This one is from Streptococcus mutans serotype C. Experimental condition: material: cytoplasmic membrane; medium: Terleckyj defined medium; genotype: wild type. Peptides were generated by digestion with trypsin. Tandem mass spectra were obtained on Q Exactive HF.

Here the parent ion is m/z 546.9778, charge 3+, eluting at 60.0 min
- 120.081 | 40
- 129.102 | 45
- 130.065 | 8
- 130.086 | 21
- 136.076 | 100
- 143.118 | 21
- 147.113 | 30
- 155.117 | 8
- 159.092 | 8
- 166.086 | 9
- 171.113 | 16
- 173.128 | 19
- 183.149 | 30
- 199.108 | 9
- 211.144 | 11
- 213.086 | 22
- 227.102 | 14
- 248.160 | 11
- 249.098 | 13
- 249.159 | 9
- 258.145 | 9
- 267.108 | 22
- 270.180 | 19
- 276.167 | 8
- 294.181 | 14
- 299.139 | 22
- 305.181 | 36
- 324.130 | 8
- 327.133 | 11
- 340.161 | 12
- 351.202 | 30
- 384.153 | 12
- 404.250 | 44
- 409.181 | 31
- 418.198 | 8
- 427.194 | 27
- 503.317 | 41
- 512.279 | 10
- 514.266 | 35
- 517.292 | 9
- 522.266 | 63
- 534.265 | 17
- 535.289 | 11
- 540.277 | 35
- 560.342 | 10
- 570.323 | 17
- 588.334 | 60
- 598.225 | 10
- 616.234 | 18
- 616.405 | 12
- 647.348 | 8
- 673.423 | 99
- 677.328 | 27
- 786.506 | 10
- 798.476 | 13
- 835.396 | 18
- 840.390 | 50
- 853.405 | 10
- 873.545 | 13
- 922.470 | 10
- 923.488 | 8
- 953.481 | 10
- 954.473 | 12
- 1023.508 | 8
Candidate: TTHSIPESLGIVVGTK
Probability correct: 0.90
Other contenders: none close
Mods: none | Chemical formula: C72H123N19O24 | Precursor mass error: +7.8 ppm | Share of listed intensity explained: 44% | Backbone bonds with an ion: 12 of 15 | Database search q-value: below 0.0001 | Source protein: Ribonuclease J (rnj, A0AAX1K353) | Residues: 136-151 | Taxon: Streptococcus mutans | Stretches of unproven order: T1-H3, P6-E7
Identified fragments:
129.102 y1-H2O
130.086 y1-NH3
147.113 y1
248.160 y2
258.145 internal SLG
270.180 internal GIV
305.181 y3
340.161 b3
404.250 y4
409.181 b4-H2O
418.198 b8-H2O(2+)
427.194 b4
503.317 y5
512.279 a5
522.266 b5-H2O
540.277 b5
616.405 y6
673.423 y7
786.506 y8
835.396 b8-H2O
853.405 b8
873.545 y9
1023.508 b10
Further peaks fit a co-eluting peptide: KLTSSAPIYYYGFK/3 at m/z 546.62, with y2 294.181, y3 351.202, y4 514.266, b6 588.334, y5 677.328, b8 798.476, y6 840.390, y7 953.481